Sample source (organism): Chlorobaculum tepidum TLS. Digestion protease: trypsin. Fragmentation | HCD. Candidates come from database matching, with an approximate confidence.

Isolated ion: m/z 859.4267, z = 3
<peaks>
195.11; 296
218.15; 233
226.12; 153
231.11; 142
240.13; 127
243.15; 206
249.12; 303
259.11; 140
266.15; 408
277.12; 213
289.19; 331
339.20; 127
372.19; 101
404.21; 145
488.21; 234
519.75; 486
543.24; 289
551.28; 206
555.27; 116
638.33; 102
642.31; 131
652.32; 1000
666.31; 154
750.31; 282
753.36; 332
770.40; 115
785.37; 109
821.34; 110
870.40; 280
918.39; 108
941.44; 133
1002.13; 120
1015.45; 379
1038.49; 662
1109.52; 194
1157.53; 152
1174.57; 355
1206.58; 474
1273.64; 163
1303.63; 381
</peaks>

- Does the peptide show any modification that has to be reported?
  No modifications to list.

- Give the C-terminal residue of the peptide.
  Lysine (K)

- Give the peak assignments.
  y2	218.15
y3	289.19
y4	404.21
y5	551.28
y6	666.31
y8	870.40
y9	941.44
y10	1038.49
y10++	519.75
y11	1109.52
y11++	555.27
y12	1206.58
y13	1303.63
y13++	652.32
b2	277.12
b11	1174.57
b12	1273.64
b2-H2O	259.11
b3-H2O	372.19
a2	249.12
PP internal	195.11
PAG internal	226.12
PAA internal	240.13
NK internal	243.15
PPA internal	266.15
PAGFD internal	488.21
PAATSD internal	543.24

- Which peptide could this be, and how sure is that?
  EFLNKPAATSDVPPAPAGFDFDAAK [0.99]